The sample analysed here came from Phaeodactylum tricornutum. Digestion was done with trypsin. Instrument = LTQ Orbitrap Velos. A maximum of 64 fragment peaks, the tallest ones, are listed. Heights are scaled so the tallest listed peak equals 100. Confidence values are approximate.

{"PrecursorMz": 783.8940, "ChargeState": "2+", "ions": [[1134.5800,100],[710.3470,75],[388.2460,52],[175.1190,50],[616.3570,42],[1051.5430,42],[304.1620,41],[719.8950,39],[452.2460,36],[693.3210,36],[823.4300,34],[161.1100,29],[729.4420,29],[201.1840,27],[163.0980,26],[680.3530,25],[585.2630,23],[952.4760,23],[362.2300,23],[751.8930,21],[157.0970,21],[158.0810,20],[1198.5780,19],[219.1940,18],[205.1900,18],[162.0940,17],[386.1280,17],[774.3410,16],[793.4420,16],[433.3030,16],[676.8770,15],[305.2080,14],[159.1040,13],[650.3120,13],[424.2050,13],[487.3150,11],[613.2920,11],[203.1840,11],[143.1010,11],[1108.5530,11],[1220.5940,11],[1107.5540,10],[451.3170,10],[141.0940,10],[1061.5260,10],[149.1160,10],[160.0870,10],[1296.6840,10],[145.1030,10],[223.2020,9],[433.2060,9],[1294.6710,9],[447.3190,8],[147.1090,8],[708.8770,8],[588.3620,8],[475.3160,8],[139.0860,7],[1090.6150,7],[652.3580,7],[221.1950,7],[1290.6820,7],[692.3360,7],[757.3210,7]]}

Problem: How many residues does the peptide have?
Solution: Peptide length = 10 residues.

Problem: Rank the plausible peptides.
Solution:
1) [iTRAQ8plex]-M[Oxidation]VELPPM[Oxidation]EER [near certain]

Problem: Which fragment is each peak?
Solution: 1134.58: b7, 710.35: y6-CH4SO, 175.12: y1, 616.36: b3-CH4SO, 1051.54: y9-CH4SO, 304.16: y2, 452.25: b1, 823.43: y7-CH4SO, 729.44: b4-CH4SO, 680.35: b3, 952.48: y8-CH4SO, 751.89: precursor-CH4SO++, 774.34: y6, 793.44: b4, 487.32: b2-CH4SO, 613.29: y5-CH4SO, 433.21: y3, 652.36: a3, 757.32: y6-NH3

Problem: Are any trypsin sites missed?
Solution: No, none.

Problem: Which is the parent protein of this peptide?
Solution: Uncharacterized protein (PTTT1_LOCUS22621, A0A8J9X3V9), residues 55 to 64.

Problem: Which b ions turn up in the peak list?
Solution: b1, b3, b4 and b7.

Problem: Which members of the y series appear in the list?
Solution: y1, y2, y3 and y6.